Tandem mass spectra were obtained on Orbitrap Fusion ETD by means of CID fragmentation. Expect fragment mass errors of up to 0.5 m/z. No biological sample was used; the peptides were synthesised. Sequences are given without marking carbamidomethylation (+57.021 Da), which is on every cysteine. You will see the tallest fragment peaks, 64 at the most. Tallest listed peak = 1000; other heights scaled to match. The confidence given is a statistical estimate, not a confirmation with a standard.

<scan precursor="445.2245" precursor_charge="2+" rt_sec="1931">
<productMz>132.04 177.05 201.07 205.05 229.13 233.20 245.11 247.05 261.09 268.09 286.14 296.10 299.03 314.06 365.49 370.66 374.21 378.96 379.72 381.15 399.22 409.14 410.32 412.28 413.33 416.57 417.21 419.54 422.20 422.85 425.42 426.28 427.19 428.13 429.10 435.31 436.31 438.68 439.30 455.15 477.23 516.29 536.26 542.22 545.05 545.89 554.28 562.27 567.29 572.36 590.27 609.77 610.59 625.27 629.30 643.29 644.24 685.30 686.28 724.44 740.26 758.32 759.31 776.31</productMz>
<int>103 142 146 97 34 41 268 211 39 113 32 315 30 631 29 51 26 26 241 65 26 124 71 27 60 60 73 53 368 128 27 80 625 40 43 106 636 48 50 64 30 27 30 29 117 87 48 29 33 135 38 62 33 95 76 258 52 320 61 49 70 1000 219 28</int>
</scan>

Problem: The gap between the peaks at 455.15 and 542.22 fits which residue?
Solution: The gap comes to 87.07. The residue that fits is serine (S), residue mass 87.03.

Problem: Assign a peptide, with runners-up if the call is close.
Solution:
  GFIHSTDL 0.99

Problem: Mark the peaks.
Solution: 132.04 -> y1, 177.05 -> a2, 205.05 -> b2, 229.13 -> y2-H2O, 247.05 -> y2, 379.72 -> b7^2+, 435.31 -> y4, 436.31 -> precursor-H2O^2+, 455.15 -> b4, 542.22 -> b5, 554.28 -> y5-H2O, 572.36 -> y5, 625.27 -> b6-H2O, 643.29 -> b6, 644.24 -> b6 isotope, 685.30 -> y6, 686.28 -> y6 isotope, 740.26 -> b7-H2O, 758.32 -> b7, 759.31 -> b7 isotope

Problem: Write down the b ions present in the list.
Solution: b2, b4, b5, b6 and b7.

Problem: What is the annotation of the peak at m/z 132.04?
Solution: At m/z 132.04: y1, corresponding to the last residue (L), charge 1+.

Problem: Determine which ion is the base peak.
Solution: Peak at m/z 758.32, assigned b7: the first 7 residues (GFIHSTD), charge 1+.

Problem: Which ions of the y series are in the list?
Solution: y1, y2, y4, y5 and y6.